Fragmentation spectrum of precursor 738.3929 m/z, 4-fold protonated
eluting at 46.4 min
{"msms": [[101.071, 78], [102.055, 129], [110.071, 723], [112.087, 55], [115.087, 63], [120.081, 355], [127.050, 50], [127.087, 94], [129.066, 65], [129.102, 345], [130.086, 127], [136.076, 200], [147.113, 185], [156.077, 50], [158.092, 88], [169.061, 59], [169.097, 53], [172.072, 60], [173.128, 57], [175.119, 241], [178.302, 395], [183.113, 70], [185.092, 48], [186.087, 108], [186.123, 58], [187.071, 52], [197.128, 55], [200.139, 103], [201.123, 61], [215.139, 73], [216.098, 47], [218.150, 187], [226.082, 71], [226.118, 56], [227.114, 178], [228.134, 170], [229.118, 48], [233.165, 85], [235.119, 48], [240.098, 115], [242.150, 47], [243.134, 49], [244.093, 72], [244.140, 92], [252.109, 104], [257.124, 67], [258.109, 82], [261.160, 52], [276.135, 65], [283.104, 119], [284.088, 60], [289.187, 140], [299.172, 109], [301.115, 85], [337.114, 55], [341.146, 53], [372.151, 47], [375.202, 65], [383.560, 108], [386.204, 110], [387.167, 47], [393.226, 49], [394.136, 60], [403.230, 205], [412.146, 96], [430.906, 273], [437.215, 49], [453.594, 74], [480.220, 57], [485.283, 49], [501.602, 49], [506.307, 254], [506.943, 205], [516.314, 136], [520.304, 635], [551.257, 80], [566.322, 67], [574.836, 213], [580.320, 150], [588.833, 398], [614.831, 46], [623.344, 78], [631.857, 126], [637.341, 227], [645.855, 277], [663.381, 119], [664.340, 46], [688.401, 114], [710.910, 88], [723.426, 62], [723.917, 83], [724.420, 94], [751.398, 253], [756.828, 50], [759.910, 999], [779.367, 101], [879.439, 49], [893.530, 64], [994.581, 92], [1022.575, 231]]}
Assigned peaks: 101.071 is immonium Q, 102.055 is immonium E, 110.071 is immonium H, 112.087 is immonium R-NH3, 120.081 is immonium F, 129.102 is y1-H2O, 130.086 is y1-NH3, 147.113 is y1, 158.092 is internal NA-CO, 169.061 is internal GE-H2O, 172.072 is internal GN, 186.087 is internal NA, 187.071 is internal GE, 200.139 is y2-H2O, 201.123 is y2-NH3, 215.139 is internal LE-CO, 216.098 is internal NE-CO, 218.150 is y2, 226.082 is internal NE-H2O, 227.114 is b2-NH3, 228.134 is internal QV, 229.118 is internal ID, 233.165 is internal FI-CO, 240.098 is internal EQ-H2O, 242.150 is internal IQ, 243.134 is internal LE, 244.093 is internal NE, 244.140 is b2, 252.109 is internal HN, 257.124 is internal NAA, 258.109 is internal EQ, 261.160 is internal FI, 276.135 is internal QF, 283.104 is internal EGN-H2O, 289.187 is y3, 299.172 is internal INA, 301.115 is internal EGN, 372.151 is internal NEQ, 375.202 is internal FIN, 386.204 is y4-NH3, 403.230 is y4, 430.906 is b11^3, 437.215 is internal LGEH, 480.220 is internal HNID, 485.283 is b4, 506.943 is b13^3, 516.314 is y5, 520.304 is b9^2, 580.320 is b10-NH3^2, 588.833 is b10^2, 637.341 is b11-NH3^2, 645.855 is b11^2, 663.381 is y6, 723.426 is b6-NH3, 751.398 is b13-NH3^2, 759.910 is b13^2, 879.439 is y16-NH3^2, 893.530 is b8-NH3, 1022.575 is b9-NH3
Ranked matches:
1. SRIQVRLGEHNIDVLEGNEQFINAAK - 0.90
PTMs: none; Chemical formula: C127H208N40O41; Bonds covered: 12 of 25; Species: Sus scrofa; Observed mass: 2949.542 Da

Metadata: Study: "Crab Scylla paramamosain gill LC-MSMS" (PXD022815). Biological source: Scylla paramamosain. The protease here was trypsin. The fragmentation method was HCD, and the measurements were made on Orbitrap Fusion Lumos.